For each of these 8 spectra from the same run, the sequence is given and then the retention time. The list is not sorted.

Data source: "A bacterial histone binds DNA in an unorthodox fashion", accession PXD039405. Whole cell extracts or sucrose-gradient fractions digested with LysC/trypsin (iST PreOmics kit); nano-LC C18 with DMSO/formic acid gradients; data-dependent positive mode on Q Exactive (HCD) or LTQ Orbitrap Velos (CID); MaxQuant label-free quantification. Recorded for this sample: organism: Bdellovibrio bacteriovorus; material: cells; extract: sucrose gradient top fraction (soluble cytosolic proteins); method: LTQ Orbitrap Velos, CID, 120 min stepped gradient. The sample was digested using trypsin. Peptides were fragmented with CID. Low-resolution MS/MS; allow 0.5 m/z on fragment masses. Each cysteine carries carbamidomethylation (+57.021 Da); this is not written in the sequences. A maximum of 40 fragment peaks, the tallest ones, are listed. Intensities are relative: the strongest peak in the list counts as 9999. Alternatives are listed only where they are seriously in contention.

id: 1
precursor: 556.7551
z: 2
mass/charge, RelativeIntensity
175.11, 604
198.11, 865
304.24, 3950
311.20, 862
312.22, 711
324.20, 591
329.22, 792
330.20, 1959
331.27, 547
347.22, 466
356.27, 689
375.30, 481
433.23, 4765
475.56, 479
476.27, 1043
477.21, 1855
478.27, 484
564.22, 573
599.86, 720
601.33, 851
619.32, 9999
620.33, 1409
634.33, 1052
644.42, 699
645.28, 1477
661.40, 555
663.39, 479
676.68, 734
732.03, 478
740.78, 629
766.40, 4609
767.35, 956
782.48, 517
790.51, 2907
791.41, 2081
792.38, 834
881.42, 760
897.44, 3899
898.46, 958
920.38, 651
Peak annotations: 619.32: y5; 433.23: y3; 766.40: y6; 304.24: y2; 897.44: y7; 330.20: b3-NH3; 477.21: b4-NH3; 620.33: y5 isotope; 476.27: b4-H2O; 898.46: y7 isotope; 767.35: y6 isotope; 198.11: b2-H2O; 601.33: y5-H2O; 329.22: b3-H2O; 920.38: b8-H2O; 175.11: y1; 564.22: b5-NH3; 478.27: b4-NH3 isotope; 663.39: b6-NH3; 347.22: b3
Top candidate: QSMFSVEER (secure)
tR = 75.1 min

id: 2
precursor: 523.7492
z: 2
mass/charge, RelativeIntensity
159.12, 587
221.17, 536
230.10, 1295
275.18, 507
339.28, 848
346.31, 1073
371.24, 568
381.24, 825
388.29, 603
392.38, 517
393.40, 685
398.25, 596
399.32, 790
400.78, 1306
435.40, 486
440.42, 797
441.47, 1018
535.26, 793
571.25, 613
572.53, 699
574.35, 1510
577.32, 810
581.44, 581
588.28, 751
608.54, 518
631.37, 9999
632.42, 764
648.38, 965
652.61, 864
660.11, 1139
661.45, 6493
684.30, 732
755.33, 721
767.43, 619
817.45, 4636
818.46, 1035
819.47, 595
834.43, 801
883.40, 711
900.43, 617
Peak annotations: 631.37: y6; 817.45: y7; 574.35: y5; 230.10: b2; 346.31: y3; 818.46: y7 isotope; 632.42: y6 isotope; 588.28: b5; 684.30: b6-NH3; 755.33: b7-NH3; 883.40: b8-NH3; 900.43: b8; 571.25: b5-NH3; 388.29: a3; 398.25: b3-H2O; 159.12: immonium W; 275.18: y2
Top candidate: DNWGDLAQK (secure)
tR = 79.9 min

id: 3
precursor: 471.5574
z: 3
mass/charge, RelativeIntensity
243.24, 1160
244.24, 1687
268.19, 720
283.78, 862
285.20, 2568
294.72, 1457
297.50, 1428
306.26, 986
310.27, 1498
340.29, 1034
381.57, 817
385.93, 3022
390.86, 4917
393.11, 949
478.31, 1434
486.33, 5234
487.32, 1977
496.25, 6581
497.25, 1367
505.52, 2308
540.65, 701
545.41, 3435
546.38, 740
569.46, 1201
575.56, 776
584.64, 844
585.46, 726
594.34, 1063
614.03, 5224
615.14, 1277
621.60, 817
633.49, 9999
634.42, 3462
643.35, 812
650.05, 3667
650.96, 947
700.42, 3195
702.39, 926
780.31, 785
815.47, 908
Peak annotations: 633.49: y5; 496.25: b5; 486.33: y4; 614.03: y10++; 390.86: b7++; 634.42: y5 isotope; 545.41: y9++; 385.93: y6++; 487.32: y4 isotope; 478.31: b5-H2O; 497.25: b5 isotope; 569.46: b10++; 306.26: b3-H2O; 643.35: b6; 780.31: b7
Top candidate: GEHGDFHFPLEK (secure)
tR = 71.9 min

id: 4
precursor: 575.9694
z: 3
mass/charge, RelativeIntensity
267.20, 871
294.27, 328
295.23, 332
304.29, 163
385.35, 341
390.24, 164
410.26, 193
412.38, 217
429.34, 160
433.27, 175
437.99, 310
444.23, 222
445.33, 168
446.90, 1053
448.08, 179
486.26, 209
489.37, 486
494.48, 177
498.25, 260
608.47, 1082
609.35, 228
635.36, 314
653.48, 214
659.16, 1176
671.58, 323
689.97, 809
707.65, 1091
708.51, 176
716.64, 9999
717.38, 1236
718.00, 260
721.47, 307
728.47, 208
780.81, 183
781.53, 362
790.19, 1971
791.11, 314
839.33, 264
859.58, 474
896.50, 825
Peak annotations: 716.64: y13++; 790.19: y14++; 717.38: b13-H2O++; 659.16: y12++; 707.65: y13-H2O++; 608.47: y11++ or b11++; 267.20: a2; 295.23: b2; 635.36: y6-H2O; 412.38: y3; 653.48: y6
Top candidate: FFDTLAYSQAAVHKK (secure)
tR = 79.8 min

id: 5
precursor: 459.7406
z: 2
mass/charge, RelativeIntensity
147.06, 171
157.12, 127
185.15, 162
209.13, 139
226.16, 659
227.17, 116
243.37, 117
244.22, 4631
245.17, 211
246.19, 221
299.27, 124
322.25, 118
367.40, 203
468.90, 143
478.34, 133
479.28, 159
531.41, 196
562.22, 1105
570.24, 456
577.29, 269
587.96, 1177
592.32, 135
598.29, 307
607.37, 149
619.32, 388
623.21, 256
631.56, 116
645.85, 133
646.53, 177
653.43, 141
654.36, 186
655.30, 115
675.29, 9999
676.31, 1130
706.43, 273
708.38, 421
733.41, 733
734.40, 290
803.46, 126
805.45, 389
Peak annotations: 675.29: b6; 244.22: y2; 676.31: b6 isotope; 226.16: y2-H2O; 708.38: y6; 805.45: y7; 577.29: y5
Top candidate: IPMFADPK (secure)
tR = 82.7 min

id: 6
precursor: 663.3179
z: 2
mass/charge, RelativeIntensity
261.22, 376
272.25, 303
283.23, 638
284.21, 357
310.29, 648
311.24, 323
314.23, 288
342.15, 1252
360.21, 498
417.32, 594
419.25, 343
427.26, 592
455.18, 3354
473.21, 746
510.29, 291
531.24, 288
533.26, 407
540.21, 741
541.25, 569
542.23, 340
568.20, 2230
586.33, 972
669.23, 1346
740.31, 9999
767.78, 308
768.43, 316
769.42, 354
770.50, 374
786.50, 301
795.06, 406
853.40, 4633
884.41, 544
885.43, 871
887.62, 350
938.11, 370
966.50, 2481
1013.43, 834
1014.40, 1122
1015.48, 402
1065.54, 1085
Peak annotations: 740.31: y6; 853.40: y7; 455.18: b4-H2O; 966.50: y8; 568.20: b5-H2O; 669.23: y5; 342.15: b3-H2O; 1065.54: y9; 586.33: b5; 473.21: b4; 540.21: y4; 310.29: y2; 427.26: y7++; 884.41: b8-NH3; 360.21: b3; 533.26: y9++; 261.22: b2; 769.42: b7-NH3; 768.43: b7-H2O; 786.50: b7
Top candidate: EMVLLAEDDYK (secure)
tR = 105.5 min

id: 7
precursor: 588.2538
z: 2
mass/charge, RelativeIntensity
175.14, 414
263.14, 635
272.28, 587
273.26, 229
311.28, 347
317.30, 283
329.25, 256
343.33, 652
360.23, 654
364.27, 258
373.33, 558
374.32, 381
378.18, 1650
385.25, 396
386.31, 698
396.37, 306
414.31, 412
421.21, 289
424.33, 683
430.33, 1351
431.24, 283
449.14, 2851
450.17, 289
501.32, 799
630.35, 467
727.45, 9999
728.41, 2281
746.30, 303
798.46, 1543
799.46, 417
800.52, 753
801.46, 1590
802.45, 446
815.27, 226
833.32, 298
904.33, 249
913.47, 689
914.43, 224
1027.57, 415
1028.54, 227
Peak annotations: 727.45: y7; 449.14: b4; 728.41: y7 isotope; 378.18: b3; 798.46: y8; 430.33: y4; 501.32: y5; 913.47: y9; 360.23: b3-H2O; 343.33: y3; 263.14: b2; 272.28: y2; 630.35: y6; 799.46: y8 isotope; 175.14: y1; 746.30: b7; 833.32: b8; 450.17: b4 isotope; 421.21: a4; 364.27: y7++; 904.33: b9; 815.27: b8-H2O; 914.43: y9 isotope
Top candidate: M[+15.9949]DDAPEASAPR (secure)
tR = 37.8 min

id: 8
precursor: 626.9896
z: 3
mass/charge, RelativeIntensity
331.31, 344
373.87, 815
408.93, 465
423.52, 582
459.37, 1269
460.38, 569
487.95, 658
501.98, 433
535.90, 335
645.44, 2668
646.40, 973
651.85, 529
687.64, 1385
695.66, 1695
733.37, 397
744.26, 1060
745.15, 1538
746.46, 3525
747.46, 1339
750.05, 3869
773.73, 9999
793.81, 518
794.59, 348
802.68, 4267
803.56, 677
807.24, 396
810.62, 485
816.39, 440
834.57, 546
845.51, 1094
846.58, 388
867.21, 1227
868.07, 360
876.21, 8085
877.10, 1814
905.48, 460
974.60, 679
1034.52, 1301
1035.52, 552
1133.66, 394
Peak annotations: 876.21: y16++; 802.68: y15++; 746.46: y7; 645.44: y6; 745.15: y14++; 687.64: y13++; 747.46: y7 isotope; 1034.52: b9; 459.37: y4; 867.21: b16++ or y16-H2O++; 845.51: y8; 373.87: y7++; 974.60: y9; 487.95: y9++; 423.52: y8++; 1035.52: b9 isotope; 834.57: b7; 905.48: b8; 816.39: b7-H2O; 733.37: b6; 1133.66: b10; 846.58: y8 isotope
Top candidate: KFDDINTAEVTGEGVRK (secure)
tR = 68.9 min